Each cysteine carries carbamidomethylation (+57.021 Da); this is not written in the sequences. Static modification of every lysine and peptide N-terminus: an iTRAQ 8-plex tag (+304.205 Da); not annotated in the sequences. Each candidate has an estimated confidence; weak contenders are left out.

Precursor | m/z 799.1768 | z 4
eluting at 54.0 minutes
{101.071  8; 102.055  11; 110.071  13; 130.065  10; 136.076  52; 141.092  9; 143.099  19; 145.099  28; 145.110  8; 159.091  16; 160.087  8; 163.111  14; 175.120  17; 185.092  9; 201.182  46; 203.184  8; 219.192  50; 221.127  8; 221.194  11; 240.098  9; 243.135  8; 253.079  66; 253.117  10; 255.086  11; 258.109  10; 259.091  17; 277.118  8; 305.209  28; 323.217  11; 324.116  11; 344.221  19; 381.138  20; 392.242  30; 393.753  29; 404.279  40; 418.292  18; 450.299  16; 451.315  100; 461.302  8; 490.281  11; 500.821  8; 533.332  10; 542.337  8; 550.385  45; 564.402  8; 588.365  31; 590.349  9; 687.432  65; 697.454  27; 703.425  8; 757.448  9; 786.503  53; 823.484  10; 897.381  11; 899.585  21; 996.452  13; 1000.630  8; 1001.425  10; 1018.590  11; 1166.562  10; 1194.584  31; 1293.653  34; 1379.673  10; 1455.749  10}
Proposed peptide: SPVVVLTTENFENAIEQGYTFVK
Estimated confidence: 90%
Mods: only the fixed ones
Precursor mass error: -12.1 ppm
From protein: Protein disulfide isomerase 1 (C7M84_020928, A0A3R7QZU0)
Position in protein: 271-293
Organism: Penaeus vannamei
Observed mass: 3192.678 Da
Order not shown by the fragments: P2-V3, T8-Q17, G18-T20
What each peak is: 101.071 = immonium Q | 102.055 = immonium E | 136.076 = immonium Y | 392.242 = b(1)+ | 451.315 = y(1)+ | 461.302 = a(2)+ | 550.385 = y(2)+ | 588.365 = b(3)+ | 687.432 = b(4)+ | 697.454 = y(3)+ | 786.503 = b(5)+ | 899.585 = b(6)+ | 1000.630 = b(7)+ | 1018.590 = y(6)+

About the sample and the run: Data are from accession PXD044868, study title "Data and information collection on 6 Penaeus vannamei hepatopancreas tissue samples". Source species: Penaeus vannamei. Proteolysis: trypsin. Instrument: Q Exactive HF.